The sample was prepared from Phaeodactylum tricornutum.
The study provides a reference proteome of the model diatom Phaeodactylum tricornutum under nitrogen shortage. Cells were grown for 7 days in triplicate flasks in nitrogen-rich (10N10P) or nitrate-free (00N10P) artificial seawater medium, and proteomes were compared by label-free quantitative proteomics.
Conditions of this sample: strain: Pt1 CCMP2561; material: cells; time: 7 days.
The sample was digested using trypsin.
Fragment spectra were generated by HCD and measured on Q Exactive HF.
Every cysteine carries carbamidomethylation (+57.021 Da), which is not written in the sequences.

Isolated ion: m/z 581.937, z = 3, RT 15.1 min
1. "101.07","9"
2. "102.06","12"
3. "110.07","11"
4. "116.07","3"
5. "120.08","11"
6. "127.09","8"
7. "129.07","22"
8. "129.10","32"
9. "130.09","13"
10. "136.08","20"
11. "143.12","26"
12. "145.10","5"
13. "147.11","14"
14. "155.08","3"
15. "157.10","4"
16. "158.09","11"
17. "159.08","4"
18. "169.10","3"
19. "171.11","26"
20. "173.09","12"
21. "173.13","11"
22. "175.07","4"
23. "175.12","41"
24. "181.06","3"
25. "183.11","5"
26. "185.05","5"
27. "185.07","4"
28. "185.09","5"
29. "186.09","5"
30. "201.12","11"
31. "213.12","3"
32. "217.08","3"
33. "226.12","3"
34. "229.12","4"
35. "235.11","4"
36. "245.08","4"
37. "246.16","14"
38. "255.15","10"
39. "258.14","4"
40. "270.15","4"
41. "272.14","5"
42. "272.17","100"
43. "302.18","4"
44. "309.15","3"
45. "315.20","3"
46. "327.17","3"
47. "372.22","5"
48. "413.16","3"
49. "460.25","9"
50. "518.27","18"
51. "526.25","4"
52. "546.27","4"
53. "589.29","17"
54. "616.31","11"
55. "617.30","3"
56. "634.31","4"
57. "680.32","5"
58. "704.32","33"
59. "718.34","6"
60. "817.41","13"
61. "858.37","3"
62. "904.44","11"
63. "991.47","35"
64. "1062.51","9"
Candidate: AGM[Oxidation]HIATVNDTETDPR [good]
Modifications: oxidation on M3; Molecular formula: C70H114N22O28S; Calculated monoisotopic mass: 1742.7894 Da; Explained intensity: 33%; Species: Phaeodactylum tricornutum; Precursor neutral mass: 1742.789 Da; Order not fixed by the main ion series: A1-G2, M3-H4, A6-D10, E12-D14
Peak labels: 101.07 [a_2] | 102.06 [imm. E] | 110.07 [imm. H] | 129.07 [b_2] | 158.09 [y_1-NH3] | 175.12 [y_1] | 255.15 [y_2-NH3] | 272.17 [y_2] | 413.16 [b_4] | 526.25 [b_5] | 617.30 [y_5] | 680.32 [b_7-H2O] | 718.34 [y_6]